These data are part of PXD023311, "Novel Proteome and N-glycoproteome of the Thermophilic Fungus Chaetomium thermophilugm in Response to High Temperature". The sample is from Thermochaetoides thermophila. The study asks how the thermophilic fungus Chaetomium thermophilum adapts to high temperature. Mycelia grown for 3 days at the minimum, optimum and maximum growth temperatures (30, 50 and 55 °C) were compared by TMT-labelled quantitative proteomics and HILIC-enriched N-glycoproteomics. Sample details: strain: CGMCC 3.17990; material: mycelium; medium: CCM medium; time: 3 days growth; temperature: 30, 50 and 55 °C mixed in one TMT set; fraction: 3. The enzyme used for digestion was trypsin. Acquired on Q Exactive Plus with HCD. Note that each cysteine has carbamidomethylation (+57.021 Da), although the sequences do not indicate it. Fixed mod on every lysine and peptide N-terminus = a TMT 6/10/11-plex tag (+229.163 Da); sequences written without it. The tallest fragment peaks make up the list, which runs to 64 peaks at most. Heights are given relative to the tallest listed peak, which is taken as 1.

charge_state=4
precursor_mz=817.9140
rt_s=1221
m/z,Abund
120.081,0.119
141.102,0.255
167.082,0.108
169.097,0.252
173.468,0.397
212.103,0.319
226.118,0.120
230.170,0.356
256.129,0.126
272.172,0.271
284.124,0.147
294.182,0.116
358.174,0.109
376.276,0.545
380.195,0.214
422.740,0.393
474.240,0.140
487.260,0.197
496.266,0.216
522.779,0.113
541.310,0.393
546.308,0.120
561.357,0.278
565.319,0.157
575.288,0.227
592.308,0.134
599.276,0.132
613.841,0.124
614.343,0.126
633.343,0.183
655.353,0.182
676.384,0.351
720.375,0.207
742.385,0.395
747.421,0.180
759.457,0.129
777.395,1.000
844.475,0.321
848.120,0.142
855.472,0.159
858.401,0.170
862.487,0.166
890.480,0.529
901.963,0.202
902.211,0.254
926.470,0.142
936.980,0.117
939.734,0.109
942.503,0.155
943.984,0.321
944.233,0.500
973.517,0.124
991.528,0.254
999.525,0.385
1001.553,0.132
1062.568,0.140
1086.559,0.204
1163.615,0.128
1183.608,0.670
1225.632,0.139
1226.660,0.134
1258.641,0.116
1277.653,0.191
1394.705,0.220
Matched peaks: no assignments
Proposed peptides: no confident match
Precursor neutral mass: 3267.627 Da